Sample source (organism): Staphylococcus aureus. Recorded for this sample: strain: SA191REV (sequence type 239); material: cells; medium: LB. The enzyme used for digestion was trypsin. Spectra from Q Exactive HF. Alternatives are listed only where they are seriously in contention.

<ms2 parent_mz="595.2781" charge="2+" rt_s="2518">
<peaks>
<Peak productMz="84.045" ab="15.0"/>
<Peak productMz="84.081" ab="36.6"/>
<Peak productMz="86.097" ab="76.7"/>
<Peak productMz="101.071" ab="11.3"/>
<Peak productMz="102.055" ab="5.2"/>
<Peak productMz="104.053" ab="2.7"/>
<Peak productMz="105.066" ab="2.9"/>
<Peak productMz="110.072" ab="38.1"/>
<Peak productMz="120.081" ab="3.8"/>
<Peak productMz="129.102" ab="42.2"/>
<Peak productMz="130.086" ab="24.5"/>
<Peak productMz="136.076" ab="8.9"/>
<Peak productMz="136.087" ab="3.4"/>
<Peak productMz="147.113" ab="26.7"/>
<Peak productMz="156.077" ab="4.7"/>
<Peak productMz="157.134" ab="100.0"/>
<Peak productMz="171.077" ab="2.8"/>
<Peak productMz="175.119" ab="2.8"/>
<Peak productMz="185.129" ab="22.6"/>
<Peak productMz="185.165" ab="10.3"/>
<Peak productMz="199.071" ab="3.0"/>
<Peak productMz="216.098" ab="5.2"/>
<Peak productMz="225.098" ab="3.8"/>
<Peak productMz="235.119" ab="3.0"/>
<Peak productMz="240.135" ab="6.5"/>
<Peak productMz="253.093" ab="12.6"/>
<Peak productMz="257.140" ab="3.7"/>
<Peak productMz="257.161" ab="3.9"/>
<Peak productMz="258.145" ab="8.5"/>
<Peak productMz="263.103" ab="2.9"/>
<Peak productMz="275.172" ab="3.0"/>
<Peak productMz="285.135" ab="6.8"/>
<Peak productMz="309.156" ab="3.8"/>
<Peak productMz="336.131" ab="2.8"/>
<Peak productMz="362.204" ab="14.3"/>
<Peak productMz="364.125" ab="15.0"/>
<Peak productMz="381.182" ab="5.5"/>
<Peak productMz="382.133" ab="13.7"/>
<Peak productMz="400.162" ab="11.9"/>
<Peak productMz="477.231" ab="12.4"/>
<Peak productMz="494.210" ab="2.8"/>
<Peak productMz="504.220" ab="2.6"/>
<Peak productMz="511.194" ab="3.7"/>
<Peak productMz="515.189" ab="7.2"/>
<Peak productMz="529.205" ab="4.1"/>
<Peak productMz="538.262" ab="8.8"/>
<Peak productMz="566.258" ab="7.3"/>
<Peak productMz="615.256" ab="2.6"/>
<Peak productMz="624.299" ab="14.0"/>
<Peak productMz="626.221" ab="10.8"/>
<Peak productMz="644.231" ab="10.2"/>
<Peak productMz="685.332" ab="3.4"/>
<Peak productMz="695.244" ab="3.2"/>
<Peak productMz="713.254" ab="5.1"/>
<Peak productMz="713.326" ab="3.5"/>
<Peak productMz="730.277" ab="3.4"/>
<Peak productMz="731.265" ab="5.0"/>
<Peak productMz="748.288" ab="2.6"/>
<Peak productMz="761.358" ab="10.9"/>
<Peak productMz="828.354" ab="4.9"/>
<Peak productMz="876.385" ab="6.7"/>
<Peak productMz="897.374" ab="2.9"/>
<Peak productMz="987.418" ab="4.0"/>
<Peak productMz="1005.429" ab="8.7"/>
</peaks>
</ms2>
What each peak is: y(1) = 147.113, y(2) = 275.172, y(3) = 362.204, y(4) = 477.231, y(5) = 624.299, y(6) = 761.358, y(6) 2+ = 381.182, y(7) = 876.385, y(8) = 1005.429, b(2) = 185.129, b(5) = 566.258, b(6) = 713.326, b(7) = 828.354, y(1)-H2O = 129.102, y(1)-NH3 = 130.086, y(2)-H2O = 257.161, y(2)-NH3 = 258.145, y(8)-H2O = 987.418, y(8)-H2O 2+ = 494.210, b(8)-H2O = 897.374, a(2) = 157.134, a(5) = 538.262, a(6) = 685.332, int SQ = 216.098, int DH-CO = 225.098, int DH = 253.093, int HF-CO = 257.140, int FD = 263.103, int HF = 285.135, int EDH-H2O = 364.125, int EDH = 382.133, int DHF = 400.162, int DHFD = 515.189, int EDHF = 529.205, imm(E-H2O) = 84.045, imm(K-NH3) = 84.081, imm(L/I) = 86.097, imm(Q) = 101.071, imm(E) = 102.055, imm(H) = 110.072, imm(F) = 120.081
Plausible peptides:
1. AIEDHFDSQK	99%
PTMs: none
Elemental formula: C51H76N14O19
Monoisotopic mass: 1188.5411 Da
Precursor mass error: +0.4 ppm
Intensity explained: 85%
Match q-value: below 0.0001
Protein: UTP--glucose-1-phosphate uridylyltransferase (gtaB, Q99RD4)
Stretches of unproven order: A1-I2